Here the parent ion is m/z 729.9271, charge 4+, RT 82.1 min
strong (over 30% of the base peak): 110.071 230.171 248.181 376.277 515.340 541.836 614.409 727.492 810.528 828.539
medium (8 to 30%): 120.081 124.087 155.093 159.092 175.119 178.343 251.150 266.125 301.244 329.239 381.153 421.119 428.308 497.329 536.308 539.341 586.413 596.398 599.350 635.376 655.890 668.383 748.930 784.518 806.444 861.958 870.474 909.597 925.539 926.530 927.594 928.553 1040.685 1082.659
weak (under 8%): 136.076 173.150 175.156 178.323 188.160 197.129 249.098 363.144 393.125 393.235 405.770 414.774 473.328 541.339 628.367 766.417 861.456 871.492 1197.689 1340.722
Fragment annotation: 110.071 is immonium H, 136.076 is immonium Y, 159.092 is immonium W, 230.171 is whole tag, 251.150 is internal LH, 266.125 is internal HQ, 301.244 is a(1), 329.239 is b(1), 376.277 is y(1), 381.153 is internal HQD, 428.308 is b(2), 497.329 is b(3)-H2O, 515.340 is b(3), 539.341 is y(2), 541.836 is y(5)++, 586.413 is a(4), 596.398 is b(4)-H2O, 599.350 is y(6)++, 614.409 is b(4), 655.890 is y(7)++, 668.383 is y(3), 727.492 is b(5), 748.930 is y(8)++, 806.444 is y(9)++, 810.528 is b(6)-H2O, 828.539 is b(6), 861.958 is y(10)-NH3++, 870.474 is y(10)++, 909.597 is b(7)-H2O, 1040.685 is b(8), 1082.659 is y(5), 1197.689 is y(6)
Call: (tmt)-VVSVLTVLHQDWLN(deam)GK(tmt)EYK(tmt) - 99%
Chemical formula: C127[13C]12H221N28[15N]3O36
Precursor neutral mass: 2915.679 Da

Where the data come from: The sample derives from Homo sapiens. The peptides result from digestion with trypsin. Data were collected with HCD fragmentation on TripleTOF 5600.